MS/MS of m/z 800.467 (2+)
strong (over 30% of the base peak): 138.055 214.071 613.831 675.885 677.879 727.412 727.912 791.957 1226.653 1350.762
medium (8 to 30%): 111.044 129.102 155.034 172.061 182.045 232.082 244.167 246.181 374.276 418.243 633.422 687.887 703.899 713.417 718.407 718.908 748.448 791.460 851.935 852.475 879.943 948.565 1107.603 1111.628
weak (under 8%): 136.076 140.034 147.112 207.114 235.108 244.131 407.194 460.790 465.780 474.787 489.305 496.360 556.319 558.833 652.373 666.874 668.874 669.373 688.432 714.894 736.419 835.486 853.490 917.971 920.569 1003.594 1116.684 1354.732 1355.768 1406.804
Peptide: RLIIHDSIYDKVK, 0.99
Calculated monoisotopic mass: 1598.9144 Da
Share of listed intensity explained: 51%
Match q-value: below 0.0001
Measured neutral mass: 1598.919 Da
Peak assignments: {"y1": 147.112, "y2": 246.181, "y3": 374.276, "y4": 489.305, "y5": 652.373, "y7": 852.475, "b4": 496.360, "b5": 633.422, "b6": 748.448, "b7": 835.486, "b7++": 418.243, "b8": 948.565, "b8++": 474.787, "b9": 1111.628, "b9++": 556.319, "b10": 1226.653, "b10++": 613.831, "b11++": 677.879, "b12++": 727.412, "y1-H2O": 129.102, "y12-H2O++": 713.417, "b8-H2O++": 465.780, "b11-H2O++": 668.874, "b11-NH3++": 669.373, "b12-H2O++": 718.407, "b12-NH3++": 718.908, "a8": 920.569, "precursor-H2O++": 791.460, "precursor-NH3++": 791.957, "int(DK)": 244.131, "int(YDK)": 407.194, "imm. Y": 136.076, "b12++ 13C": 727.912}

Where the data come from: The study's record names Cellulophaga lytica and Pseudosulfitobacter pseudonitzschiae. The sample: material: cells from agar colonies; medium: RMAR agar (1.2% agar). enzyme=trypsin. The measurements used Orbitrap Exploris 480 as the mass spectrometer and HCD for fragmentation.